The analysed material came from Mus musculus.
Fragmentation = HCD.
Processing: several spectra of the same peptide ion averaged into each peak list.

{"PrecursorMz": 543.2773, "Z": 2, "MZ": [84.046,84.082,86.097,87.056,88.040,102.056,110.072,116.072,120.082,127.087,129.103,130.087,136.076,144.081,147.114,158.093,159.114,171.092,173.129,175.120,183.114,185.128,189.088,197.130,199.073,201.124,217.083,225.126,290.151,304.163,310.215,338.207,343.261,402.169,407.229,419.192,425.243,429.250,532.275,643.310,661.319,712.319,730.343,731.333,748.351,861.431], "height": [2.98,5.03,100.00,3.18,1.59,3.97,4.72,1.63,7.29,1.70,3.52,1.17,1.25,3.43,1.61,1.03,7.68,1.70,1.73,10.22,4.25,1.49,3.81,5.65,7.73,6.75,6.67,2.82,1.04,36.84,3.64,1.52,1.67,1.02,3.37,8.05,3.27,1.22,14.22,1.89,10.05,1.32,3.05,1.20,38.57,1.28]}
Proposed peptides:
#1 E(pyro)LISELDER 99%
Elemental formula: C46H76N12O18; Theoretical neutral mass: 1084.5401 Da; Explained intensity: 85%; Cleavages seen: 7 of 8; Protein: Serine protease inhibitor A3K (Serpina3k, P07759); Position in protein: 193-201
Peak annotations: immonium L/I 86.10; y6 748.35; y2 304.16; y4 532.28; y1 175.12; y5 661.32; y3 419.19; int SE-H2O 199.07; int IS 201.12; int SE 217.08; a2 197.13; int IS-H2O 183.11; immonium E 102.06; int SE-CO 189.09; a3 310.22; b4-H2O 407.23; b4 425.24; y6-H2O 730.34; a1 84.05; b2 225.13; y5-H2O 643.31; int IS-CO 173.13; immonium D 88.04; b3 338.21; y7 861.43; y6-NH3 731.33; y1-NH3 158.09; y3-NH3 402.17